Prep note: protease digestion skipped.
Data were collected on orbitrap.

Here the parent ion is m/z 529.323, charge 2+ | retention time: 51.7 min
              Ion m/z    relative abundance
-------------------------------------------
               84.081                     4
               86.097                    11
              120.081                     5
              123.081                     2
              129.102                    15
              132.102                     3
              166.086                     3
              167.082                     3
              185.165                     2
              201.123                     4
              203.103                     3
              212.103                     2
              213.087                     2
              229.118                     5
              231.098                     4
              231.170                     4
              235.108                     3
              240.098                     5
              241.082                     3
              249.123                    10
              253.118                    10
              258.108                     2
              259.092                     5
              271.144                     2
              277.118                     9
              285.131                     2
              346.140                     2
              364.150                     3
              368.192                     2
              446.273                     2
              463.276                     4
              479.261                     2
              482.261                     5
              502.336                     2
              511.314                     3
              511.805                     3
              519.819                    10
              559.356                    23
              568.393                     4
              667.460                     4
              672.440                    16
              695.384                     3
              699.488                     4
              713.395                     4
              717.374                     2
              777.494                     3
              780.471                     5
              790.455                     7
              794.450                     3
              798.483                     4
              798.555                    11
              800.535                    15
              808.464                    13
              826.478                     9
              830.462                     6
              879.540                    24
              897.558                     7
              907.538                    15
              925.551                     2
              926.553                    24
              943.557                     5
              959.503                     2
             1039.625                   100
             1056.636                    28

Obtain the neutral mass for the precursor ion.
It comes to 1056.631 Da, via (m/z − 1.00728) × 2.

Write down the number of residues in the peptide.
Length: 9 residues.

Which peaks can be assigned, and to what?
132.102: y1
502.336: y4
559.356: y5
672.440: y6
800.535: y7
258.108: b2
240.098: b2-H2O
241.082: b2-NH3
368.192: b3-H2O
482.261: b4-NH3
84.081: imm(K-NH3)
86.097: imm(L/I)

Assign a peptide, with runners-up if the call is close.
QEKLGLTRI (99%)
Likely interfering peptide: EEVARKLVI, charge 2, m/z 528.82; its peaks: y2 231.170, b2 259.092, y6 699.488, b6 713.395, y7 798.555, b7 826.478, b8 925.551